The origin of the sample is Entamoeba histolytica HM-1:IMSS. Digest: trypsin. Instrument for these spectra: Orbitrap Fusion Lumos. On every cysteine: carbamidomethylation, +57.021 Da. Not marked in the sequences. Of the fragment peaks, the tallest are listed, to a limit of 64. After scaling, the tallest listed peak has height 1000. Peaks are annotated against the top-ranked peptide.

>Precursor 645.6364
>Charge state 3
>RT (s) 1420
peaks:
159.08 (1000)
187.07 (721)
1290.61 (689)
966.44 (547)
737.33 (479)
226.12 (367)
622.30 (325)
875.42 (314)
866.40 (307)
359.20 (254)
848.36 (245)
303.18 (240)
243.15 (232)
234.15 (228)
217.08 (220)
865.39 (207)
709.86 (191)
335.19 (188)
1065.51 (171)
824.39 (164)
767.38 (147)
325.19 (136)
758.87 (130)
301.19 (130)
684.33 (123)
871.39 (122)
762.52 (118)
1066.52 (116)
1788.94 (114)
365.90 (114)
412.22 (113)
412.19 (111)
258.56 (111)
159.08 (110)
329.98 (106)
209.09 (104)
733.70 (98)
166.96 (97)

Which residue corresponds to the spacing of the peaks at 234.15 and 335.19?
The gap comes to 101.04. The residue that fits is threonine (T), residue mass 101.05.

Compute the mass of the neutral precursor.
1933.887 Da [(m/z − 1.00728) × 3].

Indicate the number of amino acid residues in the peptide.
18 residues in total.

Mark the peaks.
- 159.08: a2
- 187.07: b2
- 1290.61: y12
- 966.44: y9
- 737.33: y7
- 226.12: internal PQ
- 622.30: y6
- 866.40: y16-NH3²⁺
- 848.36: y8-NH3
- 243.15: internal NK
- 234.15: y2
- 217.08: internal TD
- 865.39: y8
- 709.86: y13²⁺
- 335.19: y3
- 1065.51: y10
- 824.39: y15²⁺
- 325.19: internal PQV

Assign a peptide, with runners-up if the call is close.
GETDNKPQVTQDSEATSK - near certain

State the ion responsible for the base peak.
The signal at m/z 159.08 corresponds to a2, namely the first 2 residues (GE), charge 1+, minus CO.

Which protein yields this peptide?
Uncharacterized protein (EHI_183160, C4LV89), residues 2 to 19; it is shared, with other genes numbering 1.

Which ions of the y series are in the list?
y2, y3, y6, y7, y8, y9, y10, y12, y13 and y15.